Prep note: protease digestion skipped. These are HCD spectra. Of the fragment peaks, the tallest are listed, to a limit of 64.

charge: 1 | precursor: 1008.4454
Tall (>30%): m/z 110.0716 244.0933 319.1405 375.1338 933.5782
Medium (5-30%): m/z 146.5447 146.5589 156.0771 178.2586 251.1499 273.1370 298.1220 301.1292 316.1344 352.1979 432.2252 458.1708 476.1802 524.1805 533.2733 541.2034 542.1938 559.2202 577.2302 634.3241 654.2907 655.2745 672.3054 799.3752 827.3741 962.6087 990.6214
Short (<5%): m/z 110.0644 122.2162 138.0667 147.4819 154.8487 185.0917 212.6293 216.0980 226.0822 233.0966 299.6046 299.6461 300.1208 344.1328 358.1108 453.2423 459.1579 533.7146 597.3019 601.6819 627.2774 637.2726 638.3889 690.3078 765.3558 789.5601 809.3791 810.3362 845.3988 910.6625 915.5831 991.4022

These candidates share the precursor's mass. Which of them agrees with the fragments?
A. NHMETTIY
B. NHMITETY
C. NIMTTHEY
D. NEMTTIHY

Answer: D (NEMTTIHY). Matched b and y ions stand at 1 for A, 1 for B, 1 for C and 11 for D.

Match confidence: 99%
Interpreted peaks:
110.0716 imm H
216.0980 a2
233.0966 int. MT
244.0933 b2
251.1499 int. IH
301.1292 y2-H2O
319.1405 y2
352.1979 int. TIH
375.1338 b3
432.2252 y3
458.1708 b4-H2O
459.1579 b4-NH3
476.1802 b4
533.2733 y4
559.2202 b5-H2O
577.2302 b5
634.3241 y5
672.3054 b6-H2O
690.3078 b6
765.3558 y6
799.3752 a7
827.3741 b7